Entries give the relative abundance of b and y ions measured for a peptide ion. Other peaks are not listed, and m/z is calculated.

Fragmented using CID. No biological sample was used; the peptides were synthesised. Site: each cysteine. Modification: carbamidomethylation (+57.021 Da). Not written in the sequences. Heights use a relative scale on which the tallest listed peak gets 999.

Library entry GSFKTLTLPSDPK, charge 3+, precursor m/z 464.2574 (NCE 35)
- 244.166, 350 = y2+
- 272.142, 320 = y5++
- 328.684, 70 = y6++
- 359.193, 30 = y3+
- 368.205, 50 = b7++
- 379.208, 20 = y7++
- 420.224, 30 = b4+
- 424.747, 490 = b8++
- 435.750, 10 = y8++
- 446.225, 30 = y4+
- 543.277, 999 = y5+
- 574.303, 300 = b11++
- 622.830, 10 = b12++
- 623.856, 80 = y11++
- 634.356, 30 = b6+
- 656.361, 40 = y6+
- 735.404, 170 = b7+
- 848.488, 260 = b8+

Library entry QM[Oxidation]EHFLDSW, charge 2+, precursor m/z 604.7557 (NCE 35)
- 205.097, 739 = y1+
- 276.101, 40 = b2+
- 292.129, 999 = y2+
- 345.139, 10 = b5++
- 401.681, 50 = b6++
- 405.144, 20 = b3+
- 407.156, 250 = y3+
- 459.195, 110 = b7++
- 467.209, 20 = y7++
- 502.711, 629 = b8++
- 520.240, 270 = y4+
- 540.726, 30 = y8++
- 542.203, 80 = b4+
- 667.309, 120 = y5+
- 689.271, 140 = b5+
- 802.355, 490 = b6+
- 804.367, 70 = y6+
- 917.382, 519 = b7+
- 933.410, 110 = y7+
- 1004.414, 689 = b8+
- 1080.446, 10 = y8+

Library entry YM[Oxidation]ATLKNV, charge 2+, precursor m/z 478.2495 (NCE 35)
- 232.129, 130 = y2+
- 311.106, 420 = b2+
- 360.224, 140 = y3+
- 362.689, 70 = b6++
- 382.143, 160 = b3+
- 396.718, 40 = y7++
- 419.710, 400 = b7++
- 483.191, 20 = b4+
- 574.356, 180 = y5+
- 596.275, 190 = b5+
- 645.393, 999 = y6+
- 724.370, 250 = b6+
- 792.428, 60 = y7+
- 838.413, 100 = b7+

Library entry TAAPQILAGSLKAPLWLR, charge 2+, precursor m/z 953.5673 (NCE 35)
- 469.241, 20 = b5+
- 474.282, 30 = y3+
- 582.325, 50 = b6+
- 606.367, 20 = y11++
- 660.388, 10 = b14++
- 662.909, 20 = y12++
- 684.419, 350 = y5+
- 695.409, 50 = b7+
- 719.451, 40 = y13++
- 755.456, 370 = y6+
- 766.446, 50 = b8+
- 783.480, 20 = y14++
- 809.969, 20 = b16++
- 823.467, 100 = b9+
- 832.006, 999 = y15++
- 866.511, 20 = b17++
- 867.525, 310 = y16++
- 883.551, 210 = y7+
- 903.043, 20 = y17++
- 910.499, 50 = b10+
- 996.635, 120 = y8+
- 1023.583, 40 = b11+
- 1083.667, 100 = y9+
- 1140.689, 400 = y10+
- 1151.678, 30 = b12+
- 1211.726, 360 = y11+
- 1222.715, 160 = b13+
- 1324.810, 230 = y12+
- 1432.852, 20 = b15+
- 1437.894, 60 = y13+
- 1565.953, 10 = y14+
- 1663.005, 30 = y15+
- 1732.016, 30 = b17+